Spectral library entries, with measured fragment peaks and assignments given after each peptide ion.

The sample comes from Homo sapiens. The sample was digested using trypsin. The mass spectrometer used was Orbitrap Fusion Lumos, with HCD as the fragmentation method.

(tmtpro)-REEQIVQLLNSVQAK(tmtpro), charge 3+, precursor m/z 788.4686
149.458   63
149.468   68
149.477   69
149.483   80
149.487   66
149.492   110
149.497   81
149.502   126
149.507   87
149.512   151
149.517   212
149.522   235
149.527   394
149.532   280
149.537   598
149.542   1000
149.548   678
149.553   293
149.558   405
149.563   270
149.568   213
149.573   172
149.578   90
149.583   135
149.588   87
149.593   114
149.598   81
149.603   70
149.608   80
149.617   74
149.627   65
178.401   61
178.404   88
178.411   337
305.214   58 = whole tag
323.225   84
451.320   288 = y1
522.357   271 = y2
530.310   101 = b6²⁺
580.342   57
594.339   438 = b7²⁺
633.390   92 = y3-NH3
650.416   249 = y3
650.881   248 = b8²⁺
651.382   285 = b8²⁺ 13C
657.882   63
707.423   120 = b9²⁺
707.924   171 = b9²⁺ 13C
749.485   92 = y4
764.444   99 = b10²⁺
764.946   127 = b10²⁺ 13C
783.128   74
798.955   96 = b11-H2O²⁺
799.456   141 = b11-H2O²⁺ 13C
807.961   90 = b11²⁺
808.462   113 = b11²⁺ 13C
836.517   62 = y5
950.559   130 = y6
1059.611   72 = b6
1102.631   67
1104.638   58
1187.670   85 = b7
1300.753   58 = b8
1301.756   68 = b8 13C
How sure: 99%

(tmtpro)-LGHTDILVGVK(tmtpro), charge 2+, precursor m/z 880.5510
116.071   39
178.400   40
178.406   1000
178.413   334
178.416   42
187.107   27
226.118   43
230.170   79
233.180   25
296.160   27
297.155   47
305.214   71 = whole tag
333.182   30
368.193   37
388.288   36
390.303   48 = a1
418.299   115 = b1
451.320   176 = y1
475.321   48 = b2
550.388   29 = y2
582.321   34
584.385   33 = a3
607.410   151 = y3
612.380   44 = b3
683.369   47
706.479   68 = y4
707.482   69
761.447   25
796.453   31
819.564   45 = y5
820.566   53
828.454   90 = b5
829.456   100
849.453   26
865.441   40
872.548   77
911.481   41
933.650   37
941.539   41 = b6
942.541   87
1054.621   57 = b7
1055.624   95
1056.627   99
1067.529   25
1085.541   24
1127.702   24
1150.727   36
1153.689   55 = b8
1154.693   98
1155.693   106
1156.578   59
1211.714   39
1212.716   41
1227.619   80
1310.784   47
1311.786   76
1343.800   34
1344.807   56
1532.938   32
1599.966   65
1600.963   161
1603.967   72
1604.972   118
1606.978   173
How sure: 99%

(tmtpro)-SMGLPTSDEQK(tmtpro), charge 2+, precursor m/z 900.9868
110.071   59
156.077   181
178.403   144
178.410   1000
230.170   151
232.177   43
233.180   78
267.109   75
285.119   59
305.214   133 = whole tag
388.288   50
392.247   151 = b1
433.273   114
451.321   178 = y1
486.767   45
523.287   62 = b2
579.380   64 = y2
579.799   45
580.309   167 = b3
582.308   52
589.319   78
598.324   49
621.317   110
664.342   63
665.398   141 = a4
683.417   94
693.393   314 = b4
708.422   104 = y3
792.399   112
823.447   60 = y4
825.491   47
870.455   89
892.984   94
893.969   46
910.480   58 = y5
920.457   185
1033.542   116
1091.569   45
1093.554   45 = b8
1094.559   77
1095.556   95
1108.580   281 = y7
1109.583   367 = y7 13C
1161.602   61
1224.599   49
1280.689   59
1299.635   52
1352.657   72
1411.728   83
1498.761   67
1570.799   50
1573.804   93
1584.815   54
1623.820   47
1624.816   68
1625.808   75
1628.831   55
1629.828   70
1640.839   155
1641.833   431
1642.831   587
1645.843   305
1646.844   428
1647.848   499
How sure: 99%

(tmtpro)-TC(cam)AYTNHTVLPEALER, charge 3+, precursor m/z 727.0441
110.071   486 = Imm-H
136.076   207 = Imm-Y
175.119   341 = y1
178.405   650
178.412   405
191.081   70
227.103   172 = int PE
230.170   139
239.114   77 = int HT
298.140   79 = int PEA
305.215   86 = whole tag
323.225   104
388.746   102
406.263   79 = b1
451.321   397
488.283   201 = y4
550.389   197
554.266   92
562.778   181
566.294   122 = b2
573.818   100 = y10-H2O²⁺
576.776   198 = b7²⁺
602.987   87
604.792   97
605.287   171
609.781   69
613.302   81
613.806   82
618.294   268 = b8-H2O²⁺
624.320   82
627.300   194 = b8²⁺
637.331   366 = b3
654.333   117
654.417   116
663.310   72
667.829   103 = b9-H2O²⁺
670.406   238
679.431   135
691.738   239
695.387   1000
697.351   80 = y6-NH3
714.378   965 = y6
715.699   188
721.373   271 = parent-NH3³⁺
733.375   94 = b10²⁺
733.877   100 = b10²⁺ 13C
772.398   74 = a4
776.484   211
800.394   239 = b4
827.462   512 = y7
883.430   82 = b5-H2O
901.441   206 = b5
926.531   703 = y8
997.473   76 = b6-H2O
1015.485   508 = b6
1027.578   706 = y9
1164.637   161 = y10
1229.631   93
1234.647   85
1278.683   72 = y11
1279.681   103 = y11 13C
1293.633   86
1298.651   87
1379.727   87 = y12
How sure: 99%

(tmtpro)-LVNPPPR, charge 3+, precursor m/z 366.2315
110.071   41
125.071   31
149.447   32
149.456   35
149.466   38
149.471   37
149.476   33
149.481   48
149.486   35
149.491   65
149.496   53
149.501   68
149.506   62
149.510   65
149.516   122
149.520   116
149.525   214
149.531   180
149.535   263
149.541   561
149.547   482
149.552   192
149.557   222
149.562   187
149.567   122
149.572   117
149.577   52
149.582   73
149.587   56
149.591   59
149.597   61
149.601   39
149.606   52
149.616   43
149.626   35
149.631   35
175.119   225 = y1
178.406   238
178.413   56
185.116   54 = y3²⁺
195.113   48 = int PP
212.139   62
230.170   36
233.642   117 = y4²⁺
255.145   93 = y2-NH3
272.172   188 = y2
273.637   403
304.230   41
305.214   312 = whole tag
309.192   57
351.214   53 = y3-H2O
352.198   129 = y3-NH3
369.224   460 = y3
376.252   31
390.304   343 = a1
418.299   1000 = b1
449.251   65 = y4-NH3
451.321   30
466.277   544 = y4
489.372   37 = a2
517.367   218 = b2
518.326   43
580.320   45 = y5
631.409   48 = b3
How sure: 99%